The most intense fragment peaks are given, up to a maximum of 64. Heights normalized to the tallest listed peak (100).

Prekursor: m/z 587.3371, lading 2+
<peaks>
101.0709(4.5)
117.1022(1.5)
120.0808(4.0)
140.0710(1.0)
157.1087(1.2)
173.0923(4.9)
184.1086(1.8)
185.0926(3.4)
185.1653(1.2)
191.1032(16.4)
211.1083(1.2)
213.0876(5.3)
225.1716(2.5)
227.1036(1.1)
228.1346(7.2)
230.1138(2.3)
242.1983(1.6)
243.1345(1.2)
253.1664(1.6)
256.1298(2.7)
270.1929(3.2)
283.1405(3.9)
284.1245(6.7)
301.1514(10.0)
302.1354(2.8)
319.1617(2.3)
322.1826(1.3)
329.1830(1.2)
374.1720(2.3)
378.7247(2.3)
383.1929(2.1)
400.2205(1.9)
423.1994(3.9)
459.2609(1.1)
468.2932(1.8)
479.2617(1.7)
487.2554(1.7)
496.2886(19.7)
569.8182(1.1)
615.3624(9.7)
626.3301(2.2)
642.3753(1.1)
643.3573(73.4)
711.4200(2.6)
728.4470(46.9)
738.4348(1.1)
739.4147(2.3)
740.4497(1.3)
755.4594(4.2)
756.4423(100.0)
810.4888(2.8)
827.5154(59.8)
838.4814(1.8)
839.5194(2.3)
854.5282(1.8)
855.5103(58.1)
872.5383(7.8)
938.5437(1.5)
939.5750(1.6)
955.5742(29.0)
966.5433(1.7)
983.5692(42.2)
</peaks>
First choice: RLPEFIVQTA
Probability: 99%
Calculated monoisotopic mass: 1172.6554 Da | Bonds covered: 6 of 9 | Observed mass: 1172.660 Da
Peaks accounted for: {"b6": 756.4423, "b5": 643.3573, "a7": 827.5154, "b7": 855.5103, "a6": 728.4470, "b8": 983.5692, "a8": 955.5742, "b4": 496.2886, "y2": 191.1032, "y3-H2O": 301.1514, "a5": 615.3624, "internal VQ": 228.1346, "y2-H2O": 173.0923, "Imm-Q": 101.0709, "Imm-F": 120.0808, "b2": 270.1929, "y3-NH3": 302.1354, "internal PEF": 374.1720, "y3": 319.1617, "internal QT": 230.1138, "b6++": 378.7247, "b6-NH3": 739.4147, "b5-NH3": 626.3301, "y4-H2O": 400.2205, "a4": 468.2932, "b7-NH3": 838.4814, "internal LPEF": 487.2554, "b8-NH3": 966.5433, "b4-NH3": 479.2617, "a2": 242.1983, "b2-NH3": 253.1664, "b5++": 322.1826, "internal VQT": 329.1830, "b6-H2O": 738.4348, "internal PE": 227.1036}

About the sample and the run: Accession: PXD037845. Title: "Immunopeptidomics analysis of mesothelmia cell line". This sample is of Homo sapiens origin. The workflow contained no protease digestion step. Instrument for these spectra: Orbitrap Fusion.